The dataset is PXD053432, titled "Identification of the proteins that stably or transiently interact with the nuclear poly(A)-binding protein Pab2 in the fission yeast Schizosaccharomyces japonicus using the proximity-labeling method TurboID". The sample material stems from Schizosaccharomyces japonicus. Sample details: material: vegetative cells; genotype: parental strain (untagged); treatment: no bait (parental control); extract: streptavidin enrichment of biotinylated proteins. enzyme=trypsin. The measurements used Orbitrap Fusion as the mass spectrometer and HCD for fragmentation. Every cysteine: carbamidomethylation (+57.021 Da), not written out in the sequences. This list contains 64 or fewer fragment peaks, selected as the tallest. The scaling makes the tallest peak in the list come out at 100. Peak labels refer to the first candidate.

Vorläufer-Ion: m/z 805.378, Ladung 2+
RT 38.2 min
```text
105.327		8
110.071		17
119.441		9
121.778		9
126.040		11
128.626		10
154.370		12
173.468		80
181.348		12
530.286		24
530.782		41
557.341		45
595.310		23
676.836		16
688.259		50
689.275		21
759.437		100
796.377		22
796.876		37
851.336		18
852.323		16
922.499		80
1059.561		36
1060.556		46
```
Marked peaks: 557.341 = y5+, 759.437 = y7+, 922.499 = y8+, 1059.561 = y9+, 530.286 = y9++, 688.259 = b5+, 796.377 = precursor-H2O++, 110.071 = H immonium, 796.876 = precursor-H2O++ M+1, 1060.556 = y9+ M+1
Sequence: (ac)-SEYEHYTTPLTAR [0.90]
PTMs: acetylation on the N-terminus
Calculated mass: 1608.7420 Da
Explained intensity: 61%
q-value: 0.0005
From protein: Adenylosuccinate lyase (ade8, B6K1C5)
Position in protein: 2-14
Species: Schizosaccharomyces japonicus
Neutral mass: 1608.741 Da
Order not shown by the fragments: S1-E4, P9-R13